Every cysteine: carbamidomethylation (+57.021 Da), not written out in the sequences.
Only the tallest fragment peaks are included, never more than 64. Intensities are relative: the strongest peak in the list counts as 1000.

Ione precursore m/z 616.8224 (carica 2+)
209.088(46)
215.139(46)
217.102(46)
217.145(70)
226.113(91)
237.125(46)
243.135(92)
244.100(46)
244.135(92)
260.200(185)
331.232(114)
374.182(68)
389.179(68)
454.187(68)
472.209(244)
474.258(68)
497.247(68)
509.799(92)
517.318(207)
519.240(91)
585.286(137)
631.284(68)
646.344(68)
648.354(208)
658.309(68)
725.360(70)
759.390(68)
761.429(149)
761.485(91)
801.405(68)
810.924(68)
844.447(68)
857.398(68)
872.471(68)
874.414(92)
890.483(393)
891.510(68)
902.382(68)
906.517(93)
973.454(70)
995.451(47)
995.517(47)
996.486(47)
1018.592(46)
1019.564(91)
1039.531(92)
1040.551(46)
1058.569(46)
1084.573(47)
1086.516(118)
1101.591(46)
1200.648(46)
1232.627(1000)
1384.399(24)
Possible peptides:
- (ac)-GDKELMWALK (confidence 99%)
Formula: C56H89N13O16S | Error: +2.6 ppm
Interpreted peaks: {"260.200": "y_2", "331.232": "y_3", "454.187": "b_4-H2O", "472.209": "b_4", "509.799": "y_8 2+", "517.318": "y_4", "585.286": "b_5", "648.354": "y_5", "761.429": "y_6", "872.471": "y_7-H2O", "890.483": "y_7", "973.454": "b_8", "1018.592": "y_8", "1086.516": "b_9"}

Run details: Sample from Oncorhynchus mykiss. The peptides come from proteins digested with trypsin. Acquired on TripleTOF 5600.